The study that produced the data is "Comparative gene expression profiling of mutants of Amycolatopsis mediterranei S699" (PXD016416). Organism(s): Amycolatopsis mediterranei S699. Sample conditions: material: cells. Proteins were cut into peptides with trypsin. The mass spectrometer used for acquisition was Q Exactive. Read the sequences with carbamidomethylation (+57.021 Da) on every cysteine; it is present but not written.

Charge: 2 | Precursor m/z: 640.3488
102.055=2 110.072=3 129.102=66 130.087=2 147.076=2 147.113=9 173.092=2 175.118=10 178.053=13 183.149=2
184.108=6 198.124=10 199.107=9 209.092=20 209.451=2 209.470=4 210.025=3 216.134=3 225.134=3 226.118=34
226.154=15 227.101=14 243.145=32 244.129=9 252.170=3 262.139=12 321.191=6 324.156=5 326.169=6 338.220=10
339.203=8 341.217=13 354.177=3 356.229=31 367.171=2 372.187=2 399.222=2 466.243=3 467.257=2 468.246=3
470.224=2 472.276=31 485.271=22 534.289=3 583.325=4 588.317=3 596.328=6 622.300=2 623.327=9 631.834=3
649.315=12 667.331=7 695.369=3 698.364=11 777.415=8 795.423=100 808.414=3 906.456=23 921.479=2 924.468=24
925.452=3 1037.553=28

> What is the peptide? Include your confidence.
NKIEPPEPIDK, confident

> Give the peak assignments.
102.055,E immonium
129.102,y1-H2O
130.087,y1-NH3
147.113,y1
199.107,internal EP-CO
209.092,internal EP-H2O
225.134,b2-H2O
226.118,b2-NH3
227.101,internal EP
243.145,b2
244.129,y2-H2O
262.139,y2
324.156,internal EPP
326.169,internal PID
338.220,b3-H2O
339.203,b3-NH3
356.229,b3
467.257,b4-H2O
468.246,b4-NH3
472.276,y4
485.271,b4
534.289,internal PPEPI
583.325,y10++
631.834,precursor-NH3++
649.315,internal PPEPID
698.364,y6
777.415,y7-H2O
795.423,y7
808.414,b7
906.456,y8-H2O
924.468,y8
1037.553,y9